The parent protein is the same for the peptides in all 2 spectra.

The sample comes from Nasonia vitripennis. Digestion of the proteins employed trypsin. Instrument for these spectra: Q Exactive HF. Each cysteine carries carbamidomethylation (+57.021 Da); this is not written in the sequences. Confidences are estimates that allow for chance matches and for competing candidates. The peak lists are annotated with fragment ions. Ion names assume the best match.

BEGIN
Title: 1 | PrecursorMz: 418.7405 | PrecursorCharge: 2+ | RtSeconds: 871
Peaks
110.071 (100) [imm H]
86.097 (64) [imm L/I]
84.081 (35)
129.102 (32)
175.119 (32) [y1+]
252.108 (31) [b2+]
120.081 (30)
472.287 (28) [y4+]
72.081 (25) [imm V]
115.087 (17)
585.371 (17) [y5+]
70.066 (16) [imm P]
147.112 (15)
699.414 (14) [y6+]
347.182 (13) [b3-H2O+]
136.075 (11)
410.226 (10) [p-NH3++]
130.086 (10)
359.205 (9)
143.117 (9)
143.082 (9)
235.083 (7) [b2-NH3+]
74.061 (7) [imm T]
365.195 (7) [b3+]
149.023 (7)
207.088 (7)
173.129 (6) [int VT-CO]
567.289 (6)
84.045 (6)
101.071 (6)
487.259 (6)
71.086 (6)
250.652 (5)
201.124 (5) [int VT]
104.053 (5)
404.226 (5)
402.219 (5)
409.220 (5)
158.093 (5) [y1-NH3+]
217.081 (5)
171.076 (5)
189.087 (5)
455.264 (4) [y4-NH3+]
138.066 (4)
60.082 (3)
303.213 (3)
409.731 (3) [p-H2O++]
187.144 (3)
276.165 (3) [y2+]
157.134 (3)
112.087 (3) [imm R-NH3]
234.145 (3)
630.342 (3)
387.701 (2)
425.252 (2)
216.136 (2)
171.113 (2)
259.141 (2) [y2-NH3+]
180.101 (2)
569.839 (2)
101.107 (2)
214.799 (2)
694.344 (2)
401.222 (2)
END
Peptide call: HNLPVTR
Match confidence: 99%
Lower-ranked matches: -

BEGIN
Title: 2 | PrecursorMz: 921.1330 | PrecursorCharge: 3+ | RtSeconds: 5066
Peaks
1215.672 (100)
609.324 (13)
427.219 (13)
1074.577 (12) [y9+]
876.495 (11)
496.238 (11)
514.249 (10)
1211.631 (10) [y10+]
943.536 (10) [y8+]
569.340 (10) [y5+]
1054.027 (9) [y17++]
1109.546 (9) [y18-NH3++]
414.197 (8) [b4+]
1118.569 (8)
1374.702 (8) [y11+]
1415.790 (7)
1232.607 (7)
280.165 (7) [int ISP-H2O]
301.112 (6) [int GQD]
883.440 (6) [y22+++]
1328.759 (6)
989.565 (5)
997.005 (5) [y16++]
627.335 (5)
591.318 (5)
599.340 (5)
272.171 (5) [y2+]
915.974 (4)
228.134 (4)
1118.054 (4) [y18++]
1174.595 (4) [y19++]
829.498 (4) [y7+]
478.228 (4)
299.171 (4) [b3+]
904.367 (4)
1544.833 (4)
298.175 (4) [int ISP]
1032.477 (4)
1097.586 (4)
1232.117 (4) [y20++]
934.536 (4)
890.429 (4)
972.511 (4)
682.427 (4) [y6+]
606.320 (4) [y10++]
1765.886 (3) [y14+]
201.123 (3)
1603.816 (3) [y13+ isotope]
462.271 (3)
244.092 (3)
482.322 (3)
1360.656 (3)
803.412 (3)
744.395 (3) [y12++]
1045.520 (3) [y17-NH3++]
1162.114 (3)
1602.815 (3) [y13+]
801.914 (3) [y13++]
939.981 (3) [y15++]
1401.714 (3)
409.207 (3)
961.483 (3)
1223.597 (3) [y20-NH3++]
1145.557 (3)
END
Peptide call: IGQDLQNNLYDIYHMNFISPIPR
Match confidence: 99%
Lower-ranked matches: -

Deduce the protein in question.
Protein sly1 homolog (A0A7M7PYG7).

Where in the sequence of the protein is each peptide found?
IGQDLQNNLYDIYHMNFISPIPR (91-113), HNLPVTR (527-533).

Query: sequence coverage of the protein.
Coverage 5% (30/631 residues).